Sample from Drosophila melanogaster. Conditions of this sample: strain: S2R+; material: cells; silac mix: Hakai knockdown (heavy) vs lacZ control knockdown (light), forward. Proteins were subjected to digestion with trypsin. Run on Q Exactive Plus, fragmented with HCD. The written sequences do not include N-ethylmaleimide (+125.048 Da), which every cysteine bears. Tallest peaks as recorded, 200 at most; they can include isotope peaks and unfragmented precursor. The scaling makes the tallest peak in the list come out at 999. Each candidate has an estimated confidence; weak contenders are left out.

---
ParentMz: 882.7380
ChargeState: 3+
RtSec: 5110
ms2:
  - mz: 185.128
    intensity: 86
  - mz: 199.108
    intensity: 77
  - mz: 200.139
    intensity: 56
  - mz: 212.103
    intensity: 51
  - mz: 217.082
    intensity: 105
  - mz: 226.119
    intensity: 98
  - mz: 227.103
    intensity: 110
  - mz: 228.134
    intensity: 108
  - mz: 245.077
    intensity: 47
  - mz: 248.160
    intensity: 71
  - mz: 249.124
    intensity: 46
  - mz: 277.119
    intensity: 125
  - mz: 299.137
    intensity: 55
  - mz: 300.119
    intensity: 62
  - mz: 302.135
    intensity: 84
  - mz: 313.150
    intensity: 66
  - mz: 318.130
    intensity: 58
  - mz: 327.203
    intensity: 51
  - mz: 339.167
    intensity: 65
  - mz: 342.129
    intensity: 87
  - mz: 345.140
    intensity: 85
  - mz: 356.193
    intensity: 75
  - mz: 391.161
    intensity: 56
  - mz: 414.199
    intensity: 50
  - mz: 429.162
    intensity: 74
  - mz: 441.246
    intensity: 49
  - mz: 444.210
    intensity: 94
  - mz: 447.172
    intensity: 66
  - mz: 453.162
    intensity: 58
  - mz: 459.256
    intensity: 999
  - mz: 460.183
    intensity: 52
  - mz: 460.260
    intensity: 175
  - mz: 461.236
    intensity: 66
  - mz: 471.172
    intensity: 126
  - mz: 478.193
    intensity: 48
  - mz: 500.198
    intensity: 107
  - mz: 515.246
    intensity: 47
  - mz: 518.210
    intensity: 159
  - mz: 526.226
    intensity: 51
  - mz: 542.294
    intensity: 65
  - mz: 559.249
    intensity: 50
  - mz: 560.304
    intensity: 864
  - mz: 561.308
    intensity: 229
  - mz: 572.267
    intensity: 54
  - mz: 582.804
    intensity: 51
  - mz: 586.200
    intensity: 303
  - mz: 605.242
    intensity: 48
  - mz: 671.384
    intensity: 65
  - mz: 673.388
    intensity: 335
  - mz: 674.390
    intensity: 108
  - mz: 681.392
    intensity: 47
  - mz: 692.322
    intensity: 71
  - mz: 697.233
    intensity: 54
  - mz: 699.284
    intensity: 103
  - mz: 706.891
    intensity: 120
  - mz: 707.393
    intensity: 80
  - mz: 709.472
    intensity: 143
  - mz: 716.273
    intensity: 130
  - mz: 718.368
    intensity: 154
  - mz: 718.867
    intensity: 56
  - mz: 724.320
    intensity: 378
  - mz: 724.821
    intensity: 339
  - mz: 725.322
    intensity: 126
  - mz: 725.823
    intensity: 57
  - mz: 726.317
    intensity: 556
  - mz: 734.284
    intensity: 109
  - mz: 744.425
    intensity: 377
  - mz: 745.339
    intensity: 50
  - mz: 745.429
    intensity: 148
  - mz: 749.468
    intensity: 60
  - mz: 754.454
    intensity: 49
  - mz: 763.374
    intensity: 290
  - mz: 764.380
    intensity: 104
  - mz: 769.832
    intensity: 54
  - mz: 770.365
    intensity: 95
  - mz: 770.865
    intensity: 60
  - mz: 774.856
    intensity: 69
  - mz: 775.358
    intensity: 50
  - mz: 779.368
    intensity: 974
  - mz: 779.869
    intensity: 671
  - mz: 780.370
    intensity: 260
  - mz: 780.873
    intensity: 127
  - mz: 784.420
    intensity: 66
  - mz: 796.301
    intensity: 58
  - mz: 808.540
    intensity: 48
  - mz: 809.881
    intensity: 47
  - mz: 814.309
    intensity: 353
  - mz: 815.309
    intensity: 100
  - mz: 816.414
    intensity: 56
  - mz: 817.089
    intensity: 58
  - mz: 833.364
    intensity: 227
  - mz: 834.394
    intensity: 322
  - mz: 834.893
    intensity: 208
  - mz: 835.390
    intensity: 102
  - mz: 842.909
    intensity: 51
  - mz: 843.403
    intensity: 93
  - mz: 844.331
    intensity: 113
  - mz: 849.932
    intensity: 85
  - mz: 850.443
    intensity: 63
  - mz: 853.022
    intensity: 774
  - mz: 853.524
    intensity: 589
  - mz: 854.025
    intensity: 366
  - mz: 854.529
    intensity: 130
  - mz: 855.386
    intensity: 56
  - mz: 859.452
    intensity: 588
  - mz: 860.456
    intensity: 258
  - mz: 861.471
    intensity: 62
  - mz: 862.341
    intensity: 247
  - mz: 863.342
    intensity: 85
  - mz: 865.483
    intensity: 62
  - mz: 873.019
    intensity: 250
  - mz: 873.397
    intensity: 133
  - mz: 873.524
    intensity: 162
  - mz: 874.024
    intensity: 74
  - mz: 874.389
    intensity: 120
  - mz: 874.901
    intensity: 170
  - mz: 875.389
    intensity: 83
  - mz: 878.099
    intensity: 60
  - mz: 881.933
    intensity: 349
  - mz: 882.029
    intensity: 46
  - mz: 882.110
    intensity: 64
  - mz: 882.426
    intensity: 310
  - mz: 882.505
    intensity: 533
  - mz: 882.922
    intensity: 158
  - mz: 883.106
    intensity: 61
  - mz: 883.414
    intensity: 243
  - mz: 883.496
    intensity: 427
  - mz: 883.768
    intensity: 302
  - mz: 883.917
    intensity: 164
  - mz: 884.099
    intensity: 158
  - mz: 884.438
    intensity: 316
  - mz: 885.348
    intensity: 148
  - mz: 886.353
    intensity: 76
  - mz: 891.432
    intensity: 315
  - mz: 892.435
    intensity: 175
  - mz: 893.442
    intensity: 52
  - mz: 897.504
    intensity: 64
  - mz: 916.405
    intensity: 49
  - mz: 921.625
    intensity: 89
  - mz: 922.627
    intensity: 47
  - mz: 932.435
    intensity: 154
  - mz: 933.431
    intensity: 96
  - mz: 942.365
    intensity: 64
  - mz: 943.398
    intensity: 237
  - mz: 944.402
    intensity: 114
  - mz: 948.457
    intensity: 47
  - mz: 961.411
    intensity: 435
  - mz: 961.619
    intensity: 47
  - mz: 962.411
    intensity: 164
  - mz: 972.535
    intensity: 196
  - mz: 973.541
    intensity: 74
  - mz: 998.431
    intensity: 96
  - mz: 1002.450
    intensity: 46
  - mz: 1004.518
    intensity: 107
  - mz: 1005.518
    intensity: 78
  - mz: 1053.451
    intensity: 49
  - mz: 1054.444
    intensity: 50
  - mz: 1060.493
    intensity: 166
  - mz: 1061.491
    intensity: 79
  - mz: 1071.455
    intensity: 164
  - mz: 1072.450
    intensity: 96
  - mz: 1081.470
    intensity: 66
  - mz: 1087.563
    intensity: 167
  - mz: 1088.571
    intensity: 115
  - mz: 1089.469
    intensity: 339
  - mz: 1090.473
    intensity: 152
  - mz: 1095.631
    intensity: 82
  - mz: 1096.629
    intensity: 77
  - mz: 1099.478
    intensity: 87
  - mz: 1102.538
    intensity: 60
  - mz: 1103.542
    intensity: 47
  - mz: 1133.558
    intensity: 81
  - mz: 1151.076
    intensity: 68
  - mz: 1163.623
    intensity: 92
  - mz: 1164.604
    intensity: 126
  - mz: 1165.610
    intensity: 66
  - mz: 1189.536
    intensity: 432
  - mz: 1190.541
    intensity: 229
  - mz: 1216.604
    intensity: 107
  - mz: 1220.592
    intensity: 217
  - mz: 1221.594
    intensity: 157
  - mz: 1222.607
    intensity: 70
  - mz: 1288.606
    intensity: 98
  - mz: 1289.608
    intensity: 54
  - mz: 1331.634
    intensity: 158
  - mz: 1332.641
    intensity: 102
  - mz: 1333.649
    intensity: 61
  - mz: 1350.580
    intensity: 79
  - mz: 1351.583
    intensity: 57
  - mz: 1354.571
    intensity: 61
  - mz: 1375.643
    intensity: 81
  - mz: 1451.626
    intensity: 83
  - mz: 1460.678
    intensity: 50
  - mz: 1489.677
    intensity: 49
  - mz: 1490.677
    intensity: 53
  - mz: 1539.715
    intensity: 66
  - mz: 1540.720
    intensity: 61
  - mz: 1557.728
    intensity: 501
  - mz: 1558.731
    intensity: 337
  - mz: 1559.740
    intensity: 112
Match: SETEASEQVQPEDEDLDAITPNTK (almost certain)
Calculated mass: 2645.1828 Da
Precursor error: +3.5 ppm
Intensity explained: 47%
Cleavages seen: 20 of 23
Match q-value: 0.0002
From protein: Vacuolar protein sorting-associated protein 26 (Vps26, Q9W552)
Location: 445-468
Taxon: Drosophila melanogaster
Measured neutral mass: 2645.192 Da
Residues the ladder does not order: S1-E2, P21-N22, T23-K24
Labelled peaks: 185.128 AI internal, 199.108 TP internal, 200.139 QV-CO internal, 212.103 PN internal, 217.082 b2, 226.119 QP internal, 227.103 PE internal, 228.134 QV internal, 245.077 ED internal, 248.160 y2, 300.119 b3-H2O, 302.135 TEA internal, 313.150 TPN internal, 318.130 b3, 342.129 PED internal, 345.140 SEQ internal, 356.193 QVQ internal, 414.199 TPNT internal, 429.162 b4-H2O, 441.246 y4-H2O, 444.210 SEQV internal, 447.172 b4, 459.256 y4, 460.260 y4 isotope, 471.172 PEDE internal, 500.198 b5-H2O, 518.210 b5, 542.294 y5-H2O, 560.304 y5, 561.308 y5 isotope, 586.200 PEDED internal, 605.242 b6, 673.388 y6, 674.390 y6 isotope, 699.284 PEDEDL internal, 716.273 b7-H2O, 734.284 b7, 744.425 y7, 745.429 y7 isotope, 770.365 y14-H2O^2+, 770.865 y14-H2O^2+ isotope, 779.368 y14^2+, 779.869 y14^2+ isotope, 780.370 y14^2+ 2nd isotope, 780.873 y14^2+ 3rd isotope, 834.394 y15-H2O^2+, 834.893 y15-H2O^2+ isotope, 835.390 y15-H2O^2+ 2nd isotope, 843.403 y15^2+, 844.331 b8-H2O, 859.452 y8, 860.456 y8 isotope, 862.341 b8, 863.342 b8 isotope, 943.398 b9-H2O, 944.402 b9-H2O isotope, 961.411 b9, 962.411 b9 isotope, 972.535 y9, 973.541 y9 isotope, 1071.455 b10-H2O, 1072.450 b10-H2O isotope, 1087.563 y10, 1088.571 y10 isotope, 1089.469 b10, 1090.473 b10 isotope, 1216.604 y11, 1331.634 y12, 1332.641 y12 isotope, 1333.649 y12 2nd isotope, 1460.678 y13, 1539.715 y14-H2O, 1540.720 y14-H2O isotope, 1557.728 y14, 1558.731 y14 isotope, 1559.740 y14 2nd isotope